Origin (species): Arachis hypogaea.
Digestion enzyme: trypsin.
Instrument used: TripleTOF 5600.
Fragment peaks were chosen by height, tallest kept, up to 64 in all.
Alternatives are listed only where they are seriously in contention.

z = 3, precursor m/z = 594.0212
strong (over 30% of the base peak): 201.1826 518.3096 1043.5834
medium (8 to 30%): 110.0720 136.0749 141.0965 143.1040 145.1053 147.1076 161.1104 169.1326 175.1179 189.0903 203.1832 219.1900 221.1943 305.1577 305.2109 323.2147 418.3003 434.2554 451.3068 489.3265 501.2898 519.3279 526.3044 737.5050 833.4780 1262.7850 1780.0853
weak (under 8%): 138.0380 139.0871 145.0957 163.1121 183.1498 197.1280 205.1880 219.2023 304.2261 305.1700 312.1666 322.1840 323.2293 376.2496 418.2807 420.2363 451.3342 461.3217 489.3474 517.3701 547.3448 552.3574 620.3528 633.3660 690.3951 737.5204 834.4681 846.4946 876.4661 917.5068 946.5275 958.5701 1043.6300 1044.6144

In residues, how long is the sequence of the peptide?
Its length is 10 residues.

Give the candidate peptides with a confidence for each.
1. [iTRAQ8plex]-K[iTRAQ8plex]PLTVDPVFR 99%

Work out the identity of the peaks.
y1 at 175.1179 | y2-NH3 at 305.1577 | whole tag at 305.2109 | y2 at 322.1840 | y4 at 518.3096 | b1 at 737.5204 | y8 at 946.5275 | y9 at 1043.5834 | b6 at 1262.7850 | precursor at 1780.0853

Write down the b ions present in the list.
b1 and b6.